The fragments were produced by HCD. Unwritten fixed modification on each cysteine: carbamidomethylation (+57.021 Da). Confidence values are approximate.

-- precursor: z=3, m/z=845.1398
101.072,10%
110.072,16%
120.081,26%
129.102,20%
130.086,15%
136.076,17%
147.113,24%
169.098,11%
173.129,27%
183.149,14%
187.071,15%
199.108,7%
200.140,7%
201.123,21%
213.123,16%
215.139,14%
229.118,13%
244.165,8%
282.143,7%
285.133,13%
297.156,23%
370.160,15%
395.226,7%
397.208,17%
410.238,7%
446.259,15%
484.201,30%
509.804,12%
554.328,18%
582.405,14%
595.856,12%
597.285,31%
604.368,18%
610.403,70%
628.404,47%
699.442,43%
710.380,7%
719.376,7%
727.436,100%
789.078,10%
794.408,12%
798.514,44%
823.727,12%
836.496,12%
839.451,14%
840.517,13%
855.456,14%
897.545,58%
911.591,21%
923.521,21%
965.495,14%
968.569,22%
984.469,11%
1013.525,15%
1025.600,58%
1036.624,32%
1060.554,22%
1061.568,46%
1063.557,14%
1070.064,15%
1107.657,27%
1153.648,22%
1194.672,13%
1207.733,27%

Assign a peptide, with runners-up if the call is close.
ALIRGVPESLASGEGAGAGLPALDLAK, very high

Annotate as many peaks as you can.
129.102 [y1-H2O], 130.086 [y1-NH3], 147.113 [y1], 169.098 [internal PA], 187.071 [internal GE], 200.140 [y2-H2O], 201.123 [y2-NH3], 229.118 [internal LD], 397.208 [internal PALD], 410.238 [b8-NH3 2+], 446.259 [y4], 509.804 [b10-H2O 2+], 554.328 [b11 2+], 582.405 [a6], 610.403 [b6], 710.380 [b15-H2O 2+], 719.376 [b15 2+], 727.436 [y7], 836.496 [b8], 839.451 [precursor-NH3 3+], 840.517 [y8], 897.545 [y9], 923.521 [b9], 968.569 [y10], 1025.600 [y11], 1036.624 [b10], 1107.657 [b11], 1153.648 [y13], 1194.672 [b12]

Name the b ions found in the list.
b6, b8, b9, b10, b11, b12 and b15.

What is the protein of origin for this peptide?
Putative hydrolase DDAH2 (DDAH2, O95865), residues 14 to 40.